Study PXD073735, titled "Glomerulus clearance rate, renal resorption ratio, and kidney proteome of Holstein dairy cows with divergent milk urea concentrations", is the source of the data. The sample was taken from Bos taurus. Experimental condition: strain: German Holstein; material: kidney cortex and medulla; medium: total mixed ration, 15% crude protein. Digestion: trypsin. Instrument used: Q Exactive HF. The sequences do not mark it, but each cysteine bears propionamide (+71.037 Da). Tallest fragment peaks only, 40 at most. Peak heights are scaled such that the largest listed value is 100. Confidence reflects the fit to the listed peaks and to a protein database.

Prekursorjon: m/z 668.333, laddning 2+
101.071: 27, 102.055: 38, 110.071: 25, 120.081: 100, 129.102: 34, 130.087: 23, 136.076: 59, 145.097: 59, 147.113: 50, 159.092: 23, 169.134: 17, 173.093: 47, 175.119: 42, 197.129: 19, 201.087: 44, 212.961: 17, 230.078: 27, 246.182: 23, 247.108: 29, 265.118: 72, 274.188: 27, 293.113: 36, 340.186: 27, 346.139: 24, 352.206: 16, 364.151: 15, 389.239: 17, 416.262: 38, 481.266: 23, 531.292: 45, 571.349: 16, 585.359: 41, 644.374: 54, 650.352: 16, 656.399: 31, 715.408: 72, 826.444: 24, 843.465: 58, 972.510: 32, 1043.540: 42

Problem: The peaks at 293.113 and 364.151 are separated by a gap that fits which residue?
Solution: Here the gap is 71.038, a match for alanine (A) with its residue mass of 71.037.

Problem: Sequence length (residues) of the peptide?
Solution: 11 residues.

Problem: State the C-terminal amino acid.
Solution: Arginine (R).

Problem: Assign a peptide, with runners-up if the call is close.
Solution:
#1 EYAEQALDQLR (confidence 99%)

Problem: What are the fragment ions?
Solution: Imm-Q at 101.071, a1 at 102.055, Imm-Y at 136.076, int(AE-CO) at 173.093, y1 at 175.119, int(AE) at 201.087, a2 at 265.118, b2 at 293.113, b3-H2O at 346.139, b3 at 364.151, y3 at 416.262, y4 at 531.292, y5 at 644.374, y6 at 715.408, y7-NH3 at 826.444, y7 at 843.465, y8 at 972.510, y9 at 1043.540

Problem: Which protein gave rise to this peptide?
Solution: Bile acid-CoA:amino acid N-acyltransferase (LOC530653, F1MBX4), residues 400 to 410.

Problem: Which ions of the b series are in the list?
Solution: b2 and b3.

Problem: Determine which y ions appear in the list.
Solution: y1, y3, y4, y5, y6, y7, y8 and y9.